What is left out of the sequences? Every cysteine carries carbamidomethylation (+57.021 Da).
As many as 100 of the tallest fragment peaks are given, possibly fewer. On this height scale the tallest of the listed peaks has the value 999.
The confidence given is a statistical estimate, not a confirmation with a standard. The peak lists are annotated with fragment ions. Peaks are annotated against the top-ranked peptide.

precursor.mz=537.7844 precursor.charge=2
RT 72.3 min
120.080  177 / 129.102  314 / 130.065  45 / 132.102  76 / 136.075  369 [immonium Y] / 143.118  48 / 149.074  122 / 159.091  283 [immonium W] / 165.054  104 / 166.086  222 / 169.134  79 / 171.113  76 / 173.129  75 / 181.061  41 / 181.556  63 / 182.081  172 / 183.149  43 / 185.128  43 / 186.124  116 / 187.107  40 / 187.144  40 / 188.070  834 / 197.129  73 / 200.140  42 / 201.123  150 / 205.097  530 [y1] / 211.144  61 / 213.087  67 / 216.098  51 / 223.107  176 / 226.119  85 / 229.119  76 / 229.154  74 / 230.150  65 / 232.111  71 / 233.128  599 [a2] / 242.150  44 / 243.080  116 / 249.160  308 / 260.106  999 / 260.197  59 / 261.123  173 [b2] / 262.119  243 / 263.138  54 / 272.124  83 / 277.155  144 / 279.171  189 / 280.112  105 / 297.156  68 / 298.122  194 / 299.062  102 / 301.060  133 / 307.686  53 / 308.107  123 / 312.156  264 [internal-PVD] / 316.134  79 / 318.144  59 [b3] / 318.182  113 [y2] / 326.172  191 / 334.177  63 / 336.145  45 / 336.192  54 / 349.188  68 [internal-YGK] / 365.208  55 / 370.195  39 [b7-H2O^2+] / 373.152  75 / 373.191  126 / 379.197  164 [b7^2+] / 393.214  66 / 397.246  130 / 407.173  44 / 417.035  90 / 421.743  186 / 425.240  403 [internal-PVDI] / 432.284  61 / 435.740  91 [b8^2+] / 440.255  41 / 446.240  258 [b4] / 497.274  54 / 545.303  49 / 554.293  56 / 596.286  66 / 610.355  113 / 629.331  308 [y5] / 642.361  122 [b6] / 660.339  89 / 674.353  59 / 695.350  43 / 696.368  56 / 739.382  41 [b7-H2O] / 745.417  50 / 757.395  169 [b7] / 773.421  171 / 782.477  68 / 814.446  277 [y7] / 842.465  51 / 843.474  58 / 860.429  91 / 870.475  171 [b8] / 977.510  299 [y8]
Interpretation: PYGKPVDIW (toss-up); or PYGKPVDLW (toss-up)
These differ only by I and L, which have the same mass.

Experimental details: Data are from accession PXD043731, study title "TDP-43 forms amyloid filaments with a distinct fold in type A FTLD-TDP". organism=Homo sapiens. Sarkosyl-insoluble, pronase-treated TDP-43 filaments dissolved in HFIP, reduced, alkylated, chymotrypsin-digested, STAGE-tip fractionated; nanoLC C18 (HSS T3) on Orbitrap Eclipse, DDA HCD MS2. Proteolysis was carried out with chymotrypsin. Fragmentation: HCD; instrument: Orbitrap Eclipse.